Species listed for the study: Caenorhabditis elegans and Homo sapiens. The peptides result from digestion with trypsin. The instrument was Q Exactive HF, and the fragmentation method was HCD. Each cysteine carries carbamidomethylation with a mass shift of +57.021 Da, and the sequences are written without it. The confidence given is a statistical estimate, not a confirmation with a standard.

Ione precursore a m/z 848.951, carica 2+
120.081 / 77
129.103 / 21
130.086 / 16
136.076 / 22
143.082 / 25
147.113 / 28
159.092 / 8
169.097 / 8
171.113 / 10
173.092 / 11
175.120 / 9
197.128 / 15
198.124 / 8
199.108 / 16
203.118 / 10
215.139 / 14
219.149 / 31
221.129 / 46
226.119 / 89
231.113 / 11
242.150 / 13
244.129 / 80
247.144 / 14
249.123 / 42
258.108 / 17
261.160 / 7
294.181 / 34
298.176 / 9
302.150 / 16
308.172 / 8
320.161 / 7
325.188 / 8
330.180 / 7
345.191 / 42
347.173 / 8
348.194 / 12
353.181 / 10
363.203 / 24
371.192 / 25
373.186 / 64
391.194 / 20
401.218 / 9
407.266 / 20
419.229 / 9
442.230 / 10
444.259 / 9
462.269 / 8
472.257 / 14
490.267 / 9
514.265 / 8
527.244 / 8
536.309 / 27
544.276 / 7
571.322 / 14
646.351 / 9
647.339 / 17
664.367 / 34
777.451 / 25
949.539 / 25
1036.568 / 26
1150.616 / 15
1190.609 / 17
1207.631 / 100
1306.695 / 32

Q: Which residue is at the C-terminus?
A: The residue is lysine (K).

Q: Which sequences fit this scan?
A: {"AATFVGNSTAIQELFK": "near certain"}

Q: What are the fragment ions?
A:
147.11: y1
294.18: y2
407.27: y3
536.31: y4
664.37: y5
777.45: y6
949.54: y8
1036.57: y9
1150.62: y10
1207.63: y11
1306.70: y12
143.08: b2
244.13: b3
391.19: b4
490.27: b5
129.10: y1-H2O
130.09: y1-NH3
646.35: y5-H2O
647.34: y5-NH3
1190.61: y11-NH3
226.12: b3-H2O
373.19: b4-H2O
472.26: b5-H2O
363.20: a4
462.27: a5
173.09: int AT
219.15: int FV-CO
221.13: int TF-CO
231.11: int TF-H2O
242.15: int IQ
247.14: int FV
249.12: int TF
258.11: int QE
261.16: int LF
302.15: int ATF-H2O
320.16: int ATF
330.18: int TFV-H2O
348.19: int TFV
353.18: int IQE-H2O
371.19: int IQE
419.23: int ATFV
442.23: int AIQE
120.08: imm F

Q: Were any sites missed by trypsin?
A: No site was missed.

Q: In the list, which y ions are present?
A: y1, y2, y3, y4, y5, y6, y8, y9, y10, y11 and y12.

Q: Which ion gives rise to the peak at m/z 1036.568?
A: Identity of m/z 1036.568: y9 - the last 9 residues (STAIQELFK), charge 1+.

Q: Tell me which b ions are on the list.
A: b2, b3, b4 and b5.